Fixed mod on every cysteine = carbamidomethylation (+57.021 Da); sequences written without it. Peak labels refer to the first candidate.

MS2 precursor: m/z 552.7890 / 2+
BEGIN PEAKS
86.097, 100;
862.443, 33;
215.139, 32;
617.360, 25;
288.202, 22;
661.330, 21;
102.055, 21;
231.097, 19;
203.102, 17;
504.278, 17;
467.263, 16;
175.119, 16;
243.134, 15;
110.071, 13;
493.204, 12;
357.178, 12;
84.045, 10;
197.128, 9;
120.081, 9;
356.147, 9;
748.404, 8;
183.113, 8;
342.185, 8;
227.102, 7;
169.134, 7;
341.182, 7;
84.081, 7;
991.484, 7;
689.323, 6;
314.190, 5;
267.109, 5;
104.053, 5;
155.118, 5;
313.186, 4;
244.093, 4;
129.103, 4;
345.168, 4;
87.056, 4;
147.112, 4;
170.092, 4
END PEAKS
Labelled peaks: 175.119 y1 +R; 288.202 y2 +L; 504.278 y4 +SE; 617.360 y5 +L; 748.404 y6 +M; 862.443 y7 +N; 991.484 y8 +E; 243.134 b2 +LE; 357.178 b3 +N; 215.139 a2; 244.093 int(EN); 84.045 Imm-E-18; 86.097 Imm-L/I; 87.056 Imm-N; 102.055 Imm-E; 104.053 Imm-M
Peptide call: LENMLSELR
Reliability: 0.99
Runners-up: n/a
Molecular formula: C46H81N13O16S | Calculated monoisotopic mass: 1103.5645 Da | Share of listed intensity explained: 61% | Bonds covered: 7 of 8 | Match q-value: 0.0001 | Measured neutral mass: 1103.563 Da

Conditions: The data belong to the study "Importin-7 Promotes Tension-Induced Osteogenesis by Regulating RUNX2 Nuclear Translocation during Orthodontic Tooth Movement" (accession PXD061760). The specimen is from Rattus norvegicus. Conditions of this sample: material: bone marrow mesenchymal stem cells (lysate); pull-down: IgG control; extract: immunoprecipitate. Proteolysis: trypsin. Spectrometer: Q Exactive. The peak lists were processed by MaxQuant, which moves fragments of known charge to their 1+ m/z.